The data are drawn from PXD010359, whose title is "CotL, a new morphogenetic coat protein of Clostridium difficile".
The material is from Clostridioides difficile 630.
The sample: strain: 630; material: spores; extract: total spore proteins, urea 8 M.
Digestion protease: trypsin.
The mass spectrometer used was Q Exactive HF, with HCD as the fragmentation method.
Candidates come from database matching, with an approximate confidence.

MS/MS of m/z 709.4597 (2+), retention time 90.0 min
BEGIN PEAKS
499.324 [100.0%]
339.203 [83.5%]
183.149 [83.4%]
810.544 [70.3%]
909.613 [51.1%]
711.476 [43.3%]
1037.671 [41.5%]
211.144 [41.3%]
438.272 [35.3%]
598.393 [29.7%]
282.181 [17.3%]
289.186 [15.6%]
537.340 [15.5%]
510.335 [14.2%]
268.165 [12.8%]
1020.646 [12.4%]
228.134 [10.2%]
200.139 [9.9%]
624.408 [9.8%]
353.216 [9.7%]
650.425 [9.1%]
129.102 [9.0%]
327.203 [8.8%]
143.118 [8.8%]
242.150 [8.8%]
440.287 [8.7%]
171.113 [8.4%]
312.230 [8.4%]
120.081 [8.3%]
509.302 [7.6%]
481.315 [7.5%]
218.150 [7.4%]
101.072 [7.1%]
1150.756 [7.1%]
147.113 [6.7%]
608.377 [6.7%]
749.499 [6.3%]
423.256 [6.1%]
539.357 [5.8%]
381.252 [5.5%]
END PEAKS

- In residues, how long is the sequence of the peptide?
  Its length is 14 residues.

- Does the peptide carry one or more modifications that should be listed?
  None.

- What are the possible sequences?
  VAPIQVVIVPIAAK - 0.99

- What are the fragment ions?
  * 147.113 = y1
* 218.150 = y2
* 289.186 = y3
* 499.324 = y5
* 598.393 = y6
* 711.476 = y7
* 810.544 = y8
* 909.613 = y9
* 1037.671 = y10
* 1150.756 = y11
* 624.408 = y12²⁺
* 171.113 = b2
* 268.165 = b3
* 381.252 = b4
* 608.377 = b6
* 129.102 = y1-H2O
* 200.139 = y2-H2O
* 1020.646 = y10-NH3
* 143.118 = a2
* 183.149 = PI-CO internal
* 211.144 = PI internal
* 228.134 = QV internal
* 242.150 = IQ internal
* 282.181 = API internal
* 312.230 = VVI internal
* 327.203 = QVV internal
* 339.203 = PIQ internal
* 353.216 = PIAA internal
* 438.272 = PIQV internal
* 440.287 = IQVV internal
* 537.340 = PIQVV internal
* 650.425 = PIQVVI internal
* 101.072 = Q immonium

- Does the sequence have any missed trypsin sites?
  No missed cleavages.

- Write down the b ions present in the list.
  b2, b3, b4 and b6.

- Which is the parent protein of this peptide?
  Proline--tRNA ligase 2 (proS2, Q18CD7), residues 290 to 303.

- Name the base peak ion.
  m/z 499.324 is identified as y5, representing the last 5 residues (PIAAK), charge 1+.